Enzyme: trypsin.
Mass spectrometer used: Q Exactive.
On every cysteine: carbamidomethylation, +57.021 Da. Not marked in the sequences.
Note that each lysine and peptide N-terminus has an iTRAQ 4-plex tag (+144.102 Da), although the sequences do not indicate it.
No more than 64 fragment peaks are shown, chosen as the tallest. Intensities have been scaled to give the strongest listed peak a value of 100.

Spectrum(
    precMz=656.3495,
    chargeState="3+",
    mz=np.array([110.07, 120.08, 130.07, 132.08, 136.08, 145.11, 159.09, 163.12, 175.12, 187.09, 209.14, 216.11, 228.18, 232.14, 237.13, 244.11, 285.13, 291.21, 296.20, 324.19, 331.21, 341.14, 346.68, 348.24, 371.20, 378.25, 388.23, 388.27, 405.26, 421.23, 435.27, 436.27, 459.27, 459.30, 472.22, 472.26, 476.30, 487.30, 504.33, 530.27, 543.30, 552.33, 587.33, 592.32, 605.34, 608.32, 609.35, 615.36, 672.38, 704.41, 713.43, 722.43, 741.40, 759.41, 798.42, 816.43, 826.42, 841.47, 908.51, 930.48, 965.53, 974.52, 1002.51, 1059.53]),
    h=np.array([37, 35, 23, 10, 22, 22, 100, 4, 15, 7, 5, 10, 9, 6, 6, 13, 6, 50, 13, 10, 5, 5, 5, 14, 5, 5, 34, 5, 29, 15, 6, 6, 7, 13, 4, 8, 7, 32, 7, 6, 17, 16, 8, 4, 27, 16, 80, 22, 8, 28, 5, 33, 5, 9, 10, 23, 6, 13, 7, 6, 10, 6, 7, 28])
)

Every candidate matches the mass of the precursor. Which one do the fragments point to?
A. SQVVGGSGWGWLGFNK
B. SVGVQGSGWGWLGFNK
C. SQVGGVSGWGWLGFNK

B

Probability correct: 99%
Matched peaks:
ion	m/z
y1	291.21
y2	405.26
y3	552.33
y4	609.35
y5	722.43
y6	908.51
y7	965.53
b1	232.14
b2	331.21
b3	388.23
b4	487.30
b5	615.36
b6	672.38
b7	759.41
b8	816.43
b9	1002.51
b10	1059.53
y4-NH3	592.32
b7-H2O	741.40
b8-H2O	798.42
a4	459.30
a9	974.52
internal GW-CO	216.11
internal GW	244.11
F immonium	120.08
W immonium	159.09
intact tag	145.11